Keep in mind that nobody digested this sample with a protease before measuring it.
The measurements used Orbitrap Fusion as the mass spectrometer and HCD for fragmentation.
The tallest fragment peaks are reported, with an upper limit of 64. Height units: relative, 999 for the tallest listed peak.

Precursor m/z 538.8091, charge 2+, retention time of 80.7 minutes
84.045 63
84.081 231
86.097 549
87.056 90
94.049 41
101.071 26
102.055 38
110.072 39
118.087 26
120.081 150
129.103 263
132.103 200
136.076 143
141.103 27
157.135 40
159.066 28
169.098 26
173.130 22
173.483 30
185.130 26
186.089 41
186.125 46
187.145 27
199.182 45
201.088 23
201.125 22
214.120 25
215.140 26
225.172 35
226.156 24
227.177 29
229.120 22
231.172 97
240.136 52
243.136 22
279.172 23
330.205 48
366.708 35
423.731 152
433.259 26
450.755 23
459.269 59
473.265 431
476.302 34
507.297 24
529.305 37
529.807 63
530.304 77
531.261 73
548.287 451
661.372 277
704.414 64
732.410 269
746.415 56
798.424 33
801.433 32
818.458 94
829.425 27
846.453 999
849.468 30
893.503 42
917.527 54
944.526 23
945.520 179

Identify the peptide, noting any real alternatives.
RLYDIANVL
How sure: 99%

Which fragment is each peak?
* 86.097 = imm. L/I
* 87.056 = imm. N
* 132.103 = y1
* 136.076 = imm. Y
* 157.135 = internal IA-CO
* 185.130 = internal IA
* 186.089 = internal AN
* 186.125 = internal NV-CO
* 201.125 = internal DI-CO
* 214.120 = internal NV
* 229.120 = internal DI
* 231.172 = y2
* 366.708 = b6 2+
* 423.731 = b7 2+
* 433.259 = b3
* 473.265 = b8 2+
* 529.807 = precursor-H2O 2+
* 530.304 = precursor-NH3 2+
* 531.261 = b4-NH3
* 548.287 = b4
* 661.372 = b5
* 704.414 = a6
* 732.410 = b6
* 818.458 = a7
* 829.425 = b7-NH3
* 846.453 = b7
* 917.527 = a8
* 945.520 = b8

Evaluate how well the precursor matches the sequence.
The calculated value is m/z 538.8086, and the resulting error is +1.0 ppm.

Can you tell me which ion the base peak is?
That's b7 at m/z 846.453, in other words the first 7 residues (RLYDIAN), charge 1+.

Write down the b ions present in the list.
b3, b4, b5, b6, b7 and b8.

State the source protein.
Transcription factor E2F7 (E2F7, Q96AV8), residues 334 to 342; the same sequence is also encoded elsewhere (other genes: 1).